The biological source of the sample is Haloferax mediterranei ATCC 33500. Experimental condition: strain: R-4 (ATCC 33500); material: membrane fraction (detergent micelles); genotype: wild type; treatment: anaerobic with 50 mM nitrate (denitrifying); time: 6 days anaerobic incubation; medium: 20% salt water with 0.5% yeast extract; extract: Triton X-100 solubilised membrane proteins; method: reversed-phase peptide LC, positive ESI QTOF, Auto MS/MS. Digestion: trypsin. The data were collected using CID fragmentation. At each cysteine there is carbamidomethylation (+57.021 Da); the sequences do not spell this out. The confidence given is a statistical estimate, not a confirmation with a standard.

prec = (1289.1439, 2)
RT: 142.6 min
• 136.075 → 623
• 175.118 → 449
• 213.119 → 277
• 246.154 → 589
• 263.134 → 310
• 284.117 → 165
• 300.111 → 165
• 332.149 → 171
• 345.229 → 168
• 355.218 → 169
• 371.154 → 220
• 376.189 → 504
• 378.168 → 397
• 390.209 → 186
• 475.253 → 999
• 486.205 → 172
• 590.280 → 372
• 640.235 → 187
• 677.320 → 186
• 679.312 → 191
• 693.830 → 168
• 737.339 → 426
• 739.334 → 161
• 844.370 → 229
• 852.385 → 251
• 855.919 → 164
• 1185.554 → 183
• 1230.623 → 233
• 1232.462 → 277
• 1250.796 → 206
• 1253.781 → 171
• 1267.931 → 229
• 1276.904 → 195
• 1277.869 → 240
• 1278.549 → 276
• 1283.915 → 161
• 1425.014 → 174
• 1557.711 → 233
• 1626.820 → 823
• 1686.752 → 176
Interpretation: [Acetyl]-AVYVDFDVPADLADSAVEALEVAR
Match probability: 90%
Mods: acetylation on the N-terminus | Calculated monoisotopic mass: 2576.2646 Da | Mass error: +3.3 ppm | Share of listed intensity explained: 50% | Bonds covered: 11 of 23 | Source protein: Large ribosomal subunit protein eL8 (rpl7AE, I3R865) | Protein positions: 2-25 | Taxon: Haloferax mediterranei | Residues the ladder does not order: A1-V2, P9-L12, A13-E21
Peak assignments: 175.118 (y1), 246.154 (y2), 345.229 (y3), 1230.623 (y12), 1626.820 (y16), 213.119 (b2), 376.189 (b3), 475.253 (b4), 590.280 (b5), 737.339 (b6), 852.385 (b7), 136.075 (imm Y)